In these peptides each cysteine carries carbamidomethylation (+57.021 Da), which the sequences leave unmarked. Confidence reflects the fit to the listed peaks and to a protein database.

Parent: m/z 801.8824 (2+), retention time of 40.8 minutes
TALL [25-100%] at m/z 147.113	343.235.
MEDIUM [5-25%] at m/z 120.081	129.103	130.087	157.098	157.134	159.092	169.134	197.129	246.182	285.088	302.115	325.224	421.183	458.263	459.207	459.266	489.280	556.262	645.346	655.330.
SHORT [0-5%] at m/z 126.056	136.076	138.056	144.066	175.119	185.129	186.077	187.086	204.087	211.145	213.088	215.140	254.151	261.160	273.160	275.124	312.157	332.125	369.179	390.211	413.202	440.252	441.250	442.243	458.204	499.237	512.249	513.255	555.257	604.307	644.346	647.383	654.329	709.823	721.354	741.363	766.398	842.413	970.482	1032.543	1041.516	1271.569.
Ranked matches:
1) ALFS(fo)DAQTHDVGTGR 40%
2) something else 60%
Observed mass: 1601.750 Da
Peaks accounted for:
120.081,immonium F
157.134,a2
175.119,y1
185.129,b2
390.211,y4
413.202,y8-NH3++
489.280,y5
512.249,y10-H2O++
604.307,y6
709.823,y13++
741.363,y7
842.413,y8
970.482,y9
1041.516,y10
1271.569,y12

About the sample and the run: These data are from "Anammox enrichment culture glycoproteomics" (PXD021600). Species in the dataset: Candidatus Kuenenia stuttgartensis and Candidatus Brocadia sapporoensis. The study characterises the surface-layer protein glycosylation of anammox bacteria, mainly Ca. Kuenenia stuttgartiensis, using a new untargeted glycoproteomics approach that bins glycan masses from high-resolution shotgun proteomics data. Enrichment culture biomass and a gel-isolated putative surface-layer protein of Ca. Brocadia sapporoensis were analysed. Conditions of this sample: material: enrichment culture biomass. The protease here was trypsin. Recorded with HCD fragmentation (instrument: Q Exactive).